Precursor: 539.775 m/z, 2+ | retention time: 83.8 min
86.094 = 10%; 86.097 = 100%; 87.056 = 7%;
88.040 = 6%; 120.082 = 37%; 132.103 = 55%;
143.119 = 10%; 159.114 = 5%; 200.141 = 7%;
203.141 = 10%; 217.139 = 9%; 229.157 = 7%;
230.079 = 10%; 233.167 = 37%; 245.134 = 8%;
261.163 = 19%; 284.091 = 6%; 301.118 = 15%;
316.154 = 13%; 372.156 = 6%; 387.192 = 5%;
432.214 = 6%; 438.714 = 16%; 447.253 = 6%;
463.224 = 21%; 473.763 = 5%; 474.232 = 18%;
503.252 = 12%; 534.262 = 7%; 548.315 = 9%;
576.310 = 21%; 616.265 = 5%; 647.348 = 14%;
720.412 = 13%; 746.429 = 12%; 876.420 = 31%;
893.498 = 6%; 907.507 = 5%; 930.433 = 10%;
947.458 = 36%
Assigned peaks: 132.103 is y1, 203.141 is y2, 432.214 is y4, 503.252 is y5, 261.163 is b2, 463.224 is b4, 576.310 is b5, 647.348 is b6, 876.420 is b8, 947.458 is b9, 930.433 is b9-NH3, 233.167 is a2, 548.315 is a5, 230.079 is internal ND, 301.118 is internal AND, 316.154 is internal ISD, 372.156 is internal ANDA, 387.192 is internal SDIA, 86.097 is Imm-L/I, 87.056 is Imm-N, 88.040 is Imm-D, 120.082 is Imm-F
Likeliest peptide: FISDIANDAL 0.99
Backbone bonds with an ion: 6 of 9
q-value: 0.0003
Protein match: Transcription initiation factor TFIID subunit 10 (TAF10, Q12962)
Order not shown by the fragments: F1-I2, S3-D4, N7-D8

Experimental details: The biological material was derived from Homo sapiens. Sample conditions: run type: fraction series; strain: SK-N-MC expressing HLA-A*02:01; material: cells; health: Ewing sarcoma; treatment: interferon gamma; dose: 100 IU/mL; time: 24 h; extract: HLA class I peptides (bb7.2 immunoprecipitation); fraction: 2. The peptides went into the measurement without being digested by a protease. The instrument in this experiment was Orbitrap Fusion; ions were fragmented by HCD.